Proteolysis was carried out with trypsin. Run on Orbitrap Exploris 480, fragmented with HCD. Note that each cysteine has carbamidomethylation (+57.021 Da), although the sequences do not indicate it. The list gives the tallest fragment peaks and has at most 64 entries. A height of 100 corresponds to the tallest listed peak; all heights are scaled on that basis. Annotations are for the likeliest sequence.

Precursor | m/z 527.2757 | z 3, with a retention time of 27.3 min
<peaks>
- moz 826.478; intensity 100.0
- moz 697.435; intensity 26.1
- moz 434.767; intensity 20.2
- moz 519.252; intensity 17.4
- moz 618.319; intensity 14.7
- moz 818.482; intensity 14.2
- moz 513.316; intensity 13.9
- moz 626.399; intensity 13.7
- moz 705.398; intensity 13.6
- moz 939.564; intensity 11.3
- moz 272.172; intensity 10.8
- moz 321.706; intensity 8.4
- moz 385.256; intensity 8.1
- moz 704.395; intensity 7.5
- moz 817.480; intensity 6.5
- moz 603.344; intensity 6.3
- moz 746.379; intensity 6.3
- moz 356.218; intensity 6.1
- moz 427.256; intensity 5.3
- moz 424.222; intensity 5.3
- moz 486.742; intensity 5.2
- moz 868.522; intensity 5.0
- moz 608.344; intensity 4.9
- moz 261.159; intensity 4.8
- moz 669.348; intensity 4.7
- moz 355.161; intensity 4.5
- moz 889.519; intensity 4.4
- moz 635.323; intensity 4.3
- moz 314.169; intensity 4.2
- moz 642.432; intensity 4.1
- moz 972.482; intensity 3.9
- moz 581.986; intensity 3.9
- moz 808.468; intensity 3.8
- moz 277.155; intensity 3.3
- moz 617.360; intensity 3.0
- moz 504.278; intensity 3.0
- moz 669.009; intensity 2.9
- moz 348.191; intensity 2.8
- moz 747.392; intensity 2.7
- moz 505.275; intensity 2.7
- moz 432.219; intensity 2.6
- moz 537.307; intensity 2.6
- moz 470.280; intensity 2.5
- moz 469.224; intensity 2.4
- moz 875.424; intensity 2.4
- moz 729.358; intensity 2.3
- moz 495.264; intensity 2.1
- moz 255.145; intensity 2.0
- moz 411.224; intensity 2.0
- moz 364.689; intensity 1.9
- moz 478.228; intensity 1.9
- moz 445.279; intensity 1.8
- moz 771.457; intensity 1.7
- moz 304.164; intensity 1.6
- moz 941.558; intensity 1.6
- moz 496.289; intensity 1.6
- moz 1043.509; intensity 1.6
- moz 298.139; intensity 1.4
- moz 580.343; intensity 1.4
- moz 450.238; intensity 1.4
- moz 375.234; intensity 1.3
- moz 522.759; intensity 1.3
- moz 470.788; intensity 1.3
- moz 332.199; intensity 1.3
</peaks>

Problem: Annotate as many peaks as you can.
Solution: 304.164: y2; 432.219: y3; 519.252: y4; 618.319: y5; 746.379: y6; 875.424: y7; 972.482: y8; 486.742: y8^2; 1043.509: y9; 261.159: b2; 424.222: b3; 537.307: b4; 608.344: b5; 705.398: b6; 729.358: y6-NH3; 364.689: y6-H2O^2; 478.228: y8-NH3^2; 298.139: internal APE; 348.191: internal YLA; 355.161: internal PEQ; 411.224: internal LAPE

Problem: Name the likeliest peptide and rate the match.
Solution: FLYLAPEQVSQER (very high)
Further peaks fit a co-eluting peptide: IIEALQLPR, charge 2, m/z 526.83; its peaks: 272.172: y2; 356.218: b3; 385.256: y3; 427.256: b4; 513.316: y4; 626.399: y5; 697.435: y6; 826.478: y7; 939.564: y8